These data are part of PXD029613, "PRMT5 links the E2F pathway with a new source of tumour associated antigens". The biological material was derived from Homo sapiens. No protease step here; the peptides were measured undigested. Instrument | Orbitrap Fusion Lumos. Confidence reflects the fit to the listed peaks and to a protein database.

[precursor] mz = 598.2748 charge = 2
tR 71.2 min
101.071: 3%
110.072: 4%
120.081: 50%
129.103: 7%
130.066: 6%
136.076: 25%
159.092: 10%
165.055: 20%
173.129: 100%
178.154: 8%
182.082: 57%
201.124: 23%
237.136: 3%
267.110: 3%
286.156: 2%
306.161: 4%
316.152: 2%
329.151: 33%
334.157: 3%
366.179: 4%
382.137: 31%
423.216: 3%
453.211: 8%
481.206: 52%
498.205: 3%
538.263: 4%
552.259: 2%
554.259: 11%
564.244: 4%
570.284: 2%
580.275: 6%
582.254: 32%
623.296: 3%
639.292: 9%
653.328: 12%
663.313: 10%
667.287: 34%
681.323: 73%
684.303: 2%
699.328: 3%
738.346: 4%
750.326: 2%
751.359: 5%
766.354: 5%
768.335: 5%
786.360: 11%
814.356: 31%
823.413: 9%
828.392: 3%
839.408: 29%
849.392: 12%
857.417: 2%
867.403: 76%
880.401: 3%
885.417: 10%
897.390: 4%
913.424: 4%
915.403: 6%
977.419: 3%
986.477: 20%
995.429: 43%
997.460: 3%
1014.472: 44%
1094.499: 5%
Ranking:
1. TVDEHVWFY, very high
Theoretical neutral mass: 1194.5346 Da | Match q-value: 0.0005 | Source protein: Phospholipid-transporting ATPase ABCA7 (ABCA7, Q8IZY2) | Residues: 897-905 | Precursor neutral mass: 1194.535 Da | Stretches of unproven order: none
Ion assignments: 182.08 -> y1, 329.15 -> y2, 751.36 -> y5, 880.40 -> y6, 995.43 -> y7, 1094.50 -> y8, 201.12 -> b2, 316.15 -> b3, 582.25 -> b5, 681.32 -> b6, 867.40 -> b7, 1014.47 -> b8, 977.42 -> y7-H2O, 564.24 -> b5-H2O, 663.31 -> b6-H2O, 849.39 -> b7-H2O, 173.13 -> a2, 554.26 -> a5, 653.33 -> a6, 839.41 -> a7, 986.48 -> a8, 237.14 -> internal-HV, 267.11 -> internal-EH, 286.16 -> internal-VW, 306.16 -> internal-WF-CO, 334.16 -> internal-WF, 366.18 -> internal-EHV, 382.14 -> internal-DEH, 423.22 -> internal-HVW, 481.21 -> internal-VDEH, 552.26 -> internal-EHVW, 570.28 -> internal-HVWF, 110.07 -> immonium H, 120.08 -> immonium F, 136.08 -> immonium Y, 159.09 -> immonium W